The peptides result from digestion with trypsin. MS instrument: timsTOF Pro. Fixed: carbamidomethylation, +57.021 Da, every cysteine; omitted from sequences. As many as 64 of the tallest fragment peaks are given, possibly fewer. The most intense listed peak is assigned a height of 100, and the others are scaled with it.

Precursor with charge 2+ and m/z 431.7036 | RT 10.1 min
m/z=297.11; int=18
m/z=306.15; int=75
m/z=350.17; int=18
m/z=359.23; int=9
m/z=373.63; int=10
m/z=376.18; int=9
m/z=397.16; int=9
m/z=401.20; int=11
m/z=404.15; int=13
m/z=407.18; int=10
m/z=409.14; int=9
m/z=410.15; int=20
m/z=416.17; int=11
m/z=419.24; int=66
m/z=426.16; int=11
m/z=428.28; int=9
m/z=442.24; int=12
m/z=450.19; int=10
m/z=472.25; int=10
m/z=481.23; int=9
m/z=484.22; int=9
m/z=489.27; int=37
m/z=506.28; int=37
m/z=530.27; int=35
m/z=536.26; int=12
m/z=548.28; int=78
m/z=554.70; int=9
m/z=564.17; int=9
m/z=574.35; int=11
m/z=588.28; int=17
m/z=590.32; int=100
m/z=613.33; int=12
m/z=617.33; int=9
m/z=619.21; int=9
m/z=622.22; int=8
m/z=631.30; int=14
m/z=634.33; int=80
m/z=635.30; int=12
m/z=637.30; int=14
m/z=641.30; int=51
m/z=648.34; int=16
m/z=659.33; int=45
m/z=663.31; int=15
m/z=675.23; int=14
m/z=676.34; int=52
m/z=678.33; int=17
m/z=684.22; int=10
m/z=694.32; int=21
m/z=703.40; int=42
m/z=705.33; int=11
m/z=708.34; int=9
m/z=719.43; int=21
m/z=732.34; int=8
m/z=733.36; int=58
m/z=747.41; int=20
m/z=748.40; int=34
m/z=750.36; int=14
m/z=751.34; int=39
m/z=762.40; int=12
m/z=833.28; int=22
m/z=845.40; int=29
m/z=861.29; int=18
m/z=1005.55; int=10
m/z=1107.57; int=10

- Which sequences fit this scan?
    EGQELMR - 0.98

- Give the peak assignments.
  548.28 y_4; 306.15 y_2; 419.24 y_3; 733.36 y_6; 676.34 y_5; 659.33 y_5-17; 530.27 y_4-18; 297.11 b_3-18; 426.16 b_4-18

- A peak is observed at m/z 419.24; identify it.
  m/z 419.24 is identified as y_3, representing the last 3 residues (LMR), charge 1+.

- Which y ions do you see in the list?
  y2, y3, y4, y5 and y6.